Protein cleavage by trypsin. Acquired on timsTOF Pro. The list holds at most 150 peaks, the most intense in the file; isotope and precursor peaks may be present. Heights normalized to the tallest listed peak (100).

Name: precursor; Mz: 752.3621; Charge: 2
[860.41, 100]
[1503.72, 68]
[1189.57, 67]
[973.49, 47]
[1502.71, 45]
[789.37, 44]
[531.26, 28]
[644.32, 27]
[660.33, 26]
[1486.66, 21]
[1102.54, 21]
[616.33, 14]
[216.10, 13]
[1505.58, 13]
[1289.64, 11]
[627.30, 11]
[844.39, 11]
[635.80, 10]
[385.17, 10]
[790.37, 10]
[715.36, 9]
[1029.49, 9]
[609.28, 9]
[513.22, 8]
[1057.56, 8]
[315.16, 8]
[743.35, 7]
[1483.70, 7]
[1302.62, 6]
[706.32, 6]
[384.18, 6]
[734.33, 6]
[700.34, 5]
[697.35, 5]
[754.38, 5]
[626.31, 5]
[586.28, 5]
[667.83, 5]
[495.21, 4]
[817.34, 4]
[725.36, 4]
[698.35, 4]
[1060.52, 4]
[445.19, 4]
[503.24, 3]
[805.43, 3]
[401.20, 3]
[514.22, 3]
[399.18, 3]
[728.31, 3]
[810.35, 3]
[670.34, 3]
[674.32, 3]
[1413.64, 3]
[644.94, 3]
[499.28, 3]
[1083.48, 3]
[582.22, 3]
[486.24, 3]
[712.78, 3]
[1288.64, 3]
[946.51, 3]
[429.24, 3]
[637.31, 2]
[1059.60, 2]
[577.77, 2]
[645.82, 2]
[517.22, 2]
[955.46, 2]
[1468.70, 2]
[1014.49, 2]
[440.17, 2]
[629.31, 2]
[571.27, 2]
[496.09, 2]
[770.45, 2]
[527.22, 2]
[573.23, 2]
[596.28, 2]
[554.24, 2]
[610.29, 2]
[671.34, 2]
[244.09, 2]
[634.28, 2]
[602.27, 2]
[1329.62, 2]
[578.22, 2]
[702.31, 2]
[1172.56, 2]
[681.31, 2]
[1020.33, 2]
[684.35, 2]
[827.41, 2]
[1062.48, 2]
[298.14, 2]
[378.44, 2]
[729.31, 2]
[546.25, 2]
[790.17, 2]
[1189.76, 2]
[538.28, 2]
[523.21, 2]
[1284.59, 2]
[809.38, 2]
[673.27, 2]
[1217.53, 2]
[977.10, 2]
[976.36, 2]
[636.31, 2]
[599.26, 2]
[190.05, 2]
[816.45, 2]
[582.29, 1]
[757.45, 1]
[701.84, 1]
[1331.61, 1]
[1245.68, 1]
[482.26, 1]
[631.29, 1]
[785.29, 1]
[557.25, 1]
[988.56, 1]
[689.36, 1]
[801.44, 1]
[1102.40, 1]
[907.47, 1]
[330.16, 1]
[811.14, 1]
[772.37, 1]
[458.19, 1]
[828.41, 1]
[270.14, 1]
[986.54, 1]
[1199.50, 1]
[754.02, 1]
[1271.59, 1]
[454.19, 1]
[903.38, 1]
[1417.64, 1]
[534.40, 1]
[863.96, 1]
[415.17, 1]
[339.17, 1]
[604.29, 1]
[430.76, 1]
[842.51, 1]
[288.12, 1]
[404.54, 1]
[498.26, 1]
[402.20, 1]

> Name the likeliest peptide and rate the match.
TNVSEIAEEQDLR
Confidence: 0.99

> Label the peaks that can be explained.
| m/z | ion |
|---|---|
| 216.10 | b2+ |
| 244.09 | internal-QD |
| 298.14 | b3-NH3+ |
| 315.16 | b3+ |
| 330.16 | internal-SEI |
| 384.18 | b4-H2O+ |
| 385.17 | b4-NH3+ |
| 401.20 | internal-SEIA |
| 402.20 | b4+ |
| 458.19 | internal-AEEQ |
| 513.22 | b5-H2O+ |
| 514.22 | b5-NH3+ |
| 586.28 | y10-H2O++ |
| 616.33 | a6+ |
| 626.31 | b6-H2O+ |
| 627.30 | b6-NH3+ |
| 635.80 | y11-H2O++ |
| 644.32 | b6+ |
| 660.33 | y5+ |
| 697.35 | b7-H2O+ |
| 698.35 | b7-H2O+ 13C |
| 701.84 | y12++ |
| 715.36 | b7+ |
| 743.35 | parent-H2O++ |
| 789.37 | y6+ |
| 790.37 | y6+ 13C |
| 844.39 | b8+ |
| 860.41 | y7+ |
| 973.49 | y8+ |
| 1083.48 | b10-H2O+ |
| 1102.54 | y9+ |
| 1189.57 | y10+ |
| 1199.50 | b11-NH3+ |
| 1271.59 | y11-NH3+ |
| 1288.64 | y11+ |
| 1329.62 | b12+ |
| 1503.72 | parent+ |

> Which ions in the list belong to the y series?
y5, y6, y7, y8, y9, y10, y11 and y12.